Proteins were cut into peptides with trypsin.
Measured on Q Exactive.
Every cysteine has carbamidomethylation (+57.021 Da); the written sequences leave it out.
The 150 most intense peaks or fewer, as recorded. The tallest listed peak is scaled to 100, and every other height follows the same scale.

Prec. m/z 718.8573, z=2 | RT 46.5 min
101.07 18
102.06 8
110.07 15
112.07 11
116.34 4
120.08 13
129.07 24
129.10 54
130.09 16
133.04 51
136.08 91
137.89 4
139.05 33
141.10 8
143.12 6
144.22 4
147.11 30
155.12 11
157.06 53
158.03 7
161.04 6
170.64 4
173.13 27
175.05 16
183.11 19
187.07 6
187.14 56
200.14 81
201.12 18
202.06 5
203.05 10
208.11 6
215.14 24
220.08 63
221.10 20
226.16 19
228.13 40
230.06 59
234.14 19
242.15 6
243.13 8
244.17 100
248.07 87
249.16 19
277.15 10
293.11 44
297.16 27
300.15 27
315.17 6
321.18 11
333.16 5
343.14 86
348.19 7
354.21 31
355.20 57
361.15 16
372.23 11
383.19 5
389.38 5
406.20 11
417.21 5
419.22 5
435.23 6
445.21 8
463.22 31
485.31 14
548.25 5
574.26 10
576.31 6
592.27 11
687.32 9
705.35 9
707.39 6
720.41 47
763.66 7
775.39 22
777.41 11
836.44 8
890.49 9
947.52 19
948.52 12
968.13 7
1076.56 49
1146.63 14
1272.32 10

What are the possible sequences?
CSIEGLYEIQPK
Chance of being right: 99%

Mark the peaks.
147.11: y(1) +K; 244.17: y(2) +P; 372.23: y(3) +Q; 485.31: y(4) +I; 777.41: y(6) +YE; 890.49: y(7) +L; 947.52: y(8) +G; 1076.56: y(9) +E; 248.07: b(2) +CS; 361.15: b(3) +I; 129.10: y(1)-18; 130.09: y(1)-17; 226.16: y(2)-18; 354.21: y(3)-18; 355.20: y(3)-17; 230.06: b(2)-18; 343.14: b(3)-18; 133.04: a(1); 220.08: a(2); 333.16: a(3); 173.13: internal-SI-28; 183.11: internal-SI-18; 187.07: internal-EG; 201.12: internal-SI; 215.14: internal-IE-28; 242.15: internal-IQ; 243.13: internal-IE; 249.16: internal-LY-28; 277.15: internal-LY; 293.11: internal-YE; 300.15: internal-IEG; 406.20: internal-LYE; 463.22: internal-EGLY; 101.07: Imm-Q; 102.06: Imm-E; 136.08: Imm-Y; 948.52: y(8) 13C

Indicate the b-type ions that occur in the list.
b2 and b3.

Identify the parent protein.
dTDP-4-dehydrorhamnose 3,5-epimerase (rfbC, S5ZJJ3, Treponema pedis), residues 8 to 19.